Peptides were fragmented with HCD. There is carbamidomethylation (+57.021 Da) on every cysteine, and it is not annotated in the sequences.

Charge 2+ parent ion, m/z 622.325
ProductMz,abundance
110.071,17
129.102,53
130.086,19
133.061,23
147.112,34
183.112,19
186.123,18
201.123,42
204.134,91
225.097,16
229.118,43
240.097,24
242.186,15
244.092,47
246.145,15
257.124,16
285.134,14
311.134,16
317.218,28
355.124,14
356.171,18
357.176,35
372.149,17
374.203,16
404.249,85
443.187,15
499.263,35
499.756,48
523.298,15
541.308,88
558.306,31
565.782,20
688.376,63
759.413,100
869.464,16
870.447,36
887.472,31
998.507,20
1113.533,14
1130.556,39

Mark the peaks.
147.112: y1, 204.134: y2, 317.218: y3, 404.249: y4, 541.308: y5, 688.376: y6, 759.413: y7, 887.472: y8, 1130.556: y10, 565.782: y10^2, 229.118: b2, 357.176: b3, 129.102: y1-H2O, 130.086: y1-NH3, 186.123: y2-H2O, 523.298: y5-H2O, 869.464: y8-H2O, 870.447: y8-NH3, 998.507: y9-NH3, 499.263: y9-H2O^2, 499.756: y9-NH3^2, 1113.533: y10-NH3, 201.123: a2, 225.097: internal HS, 244.092: internal DQ, 257.124: internal QQ, 285.134: internal FH, 356.171: internal AFH, 372.149: internal DQQ, 443.187: internal DQQA, 110.071: immonium H

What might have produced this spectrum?
IDQQAFHSLGK, 99%